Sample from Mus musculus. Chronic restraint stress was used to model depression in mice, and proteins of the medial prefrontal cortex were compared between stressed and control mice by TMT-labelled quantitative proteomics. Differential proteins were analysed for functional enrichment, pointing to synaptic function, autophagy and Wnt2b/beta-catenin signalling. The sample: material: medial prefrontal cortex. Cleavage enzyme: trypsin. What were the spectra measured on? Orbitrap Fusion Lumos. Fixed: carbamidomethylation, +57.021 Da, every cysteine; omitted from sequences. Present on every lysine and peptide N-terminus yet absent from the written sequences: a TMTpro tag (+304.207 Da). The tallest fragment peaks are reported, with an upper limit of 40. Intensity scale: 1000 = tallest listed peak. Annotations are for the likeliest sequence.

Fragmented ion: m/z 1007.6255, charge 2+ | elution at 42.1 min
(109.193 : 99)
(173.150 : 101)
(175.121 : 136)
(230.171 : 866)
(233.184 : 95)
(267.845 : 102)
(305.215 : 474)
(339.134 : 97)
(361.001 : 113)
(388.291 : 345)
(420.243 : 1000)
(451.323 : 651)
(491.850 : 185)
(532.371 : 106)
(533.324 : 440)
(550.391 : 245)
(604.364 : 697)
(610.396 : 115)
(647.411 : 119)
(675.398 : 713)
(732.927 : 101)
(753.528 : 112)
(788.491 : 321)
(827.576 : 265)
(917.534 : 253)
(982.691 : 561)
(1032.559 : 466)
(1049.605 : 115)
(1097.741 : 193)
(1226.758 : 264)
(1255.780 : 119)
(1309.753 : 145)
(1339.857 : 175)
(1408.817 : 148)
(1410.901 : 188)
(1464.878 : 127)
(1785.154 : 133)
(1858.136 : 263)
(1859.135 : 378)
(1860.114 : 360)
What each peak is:
451.323  y1 +K
550.391  y2 +V
982.691  y3 +K
1226.758  y5 +ED
1339.857  y6 +L
1410.901  y7 +A
420.243  b1 +D
533.324  b2 +L
604.364  b3 +A
675.398  b4 +A
788.491  b5 +L
917.534  b6 +E
1032.559  b7 +D
1464.878  b8 +K
732.927  b8(2+)
647.411  a4
305.215  cleaved tag
Matches: {"DLAALEDKVK": "99%"}
Modified residues: only the fixed ones
Calculated monoisotopic mass: 2013.2292 Da
Share of listed intensity explained: 60%
Cleavages seen: 9 of 9
Protein: Spectrin alpha chain, non-erythrocytic 1 (Sptan1, P16546)
Position in protein: 303-312
Protein's organism: Mus musculus
Observed mass: 2013.236 Da